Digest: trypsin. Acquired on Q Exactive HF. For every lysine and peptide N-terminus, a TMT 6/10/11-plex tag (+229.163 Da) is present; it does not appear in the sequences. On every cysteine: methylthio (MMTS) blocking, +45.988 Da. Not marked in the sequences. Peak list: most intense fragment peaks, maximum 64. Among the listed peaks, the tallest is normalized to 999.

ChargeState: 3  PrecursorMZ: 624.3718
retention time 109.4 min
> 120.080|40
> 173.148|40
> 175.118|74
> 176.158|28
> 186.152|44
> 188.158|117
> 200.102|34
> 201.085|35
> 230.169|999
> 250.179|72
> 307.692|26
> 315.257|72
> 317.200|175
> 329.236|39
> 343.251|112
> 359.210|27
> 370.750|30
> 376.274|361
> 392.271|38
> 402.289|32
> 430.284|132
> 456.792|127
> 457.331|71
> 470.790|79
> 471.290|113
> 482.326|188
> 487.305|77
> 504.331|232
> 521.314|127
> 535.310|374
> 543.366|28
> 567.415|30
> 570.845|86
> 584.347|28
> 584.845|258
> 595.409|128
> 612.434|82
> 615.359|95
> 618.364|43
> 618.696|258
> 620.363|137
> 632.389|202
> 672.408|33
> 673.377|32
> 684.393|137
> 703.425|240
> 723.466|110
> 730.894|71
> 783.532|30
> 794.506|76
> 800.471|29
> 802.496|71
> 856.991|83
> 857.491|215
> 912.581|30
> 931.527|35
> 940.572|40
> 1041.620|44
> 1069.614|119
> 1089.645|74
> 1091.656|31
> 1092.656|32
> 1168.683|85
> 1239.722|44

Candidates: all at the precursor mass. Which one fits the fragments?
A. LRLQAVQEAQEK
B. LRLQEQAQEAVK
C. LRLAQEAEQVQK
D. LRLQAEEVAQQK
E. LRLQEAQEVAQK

D, sequence LRLQAEEVAQQK.

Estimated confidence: 0.99
Assignments: 200.102: int(QA), 201.085: int(AE), 230.169: whole tag, 250.179: b(2)++, 315.257: a(1)+, 343.251: b(1)+, 370.750: b(4)++, 376.274: y(1)+, 470.790: b(6)++, 482.326: b(2)-NH3+, 487.305: y(2)-NH3+, 504.331: y(2)+, 535.310: b(7)++, 584.845: b(8)++, 595.409: b(3)-NH3+, 612.434: b(3)+, 615.359: y(3)-NH3+, 618.364: p-H2O+++, 618.696: p-NH3+++, 620.363: b(9)++, 632.389: y(3)+, 684.393: b(10)++, 703.425: y(4)+, 723.466: b(4)-NH3+, 794.506: b(5)-NH3+, 802.496: y(5)+, 912.581: a(6)+, 931.527: y(6)+, 940.572: b(6)+, 1041.620: a(7)+, 1069.614: b(7)+, 1168.683: b(8)+, 1239.722: b(9)+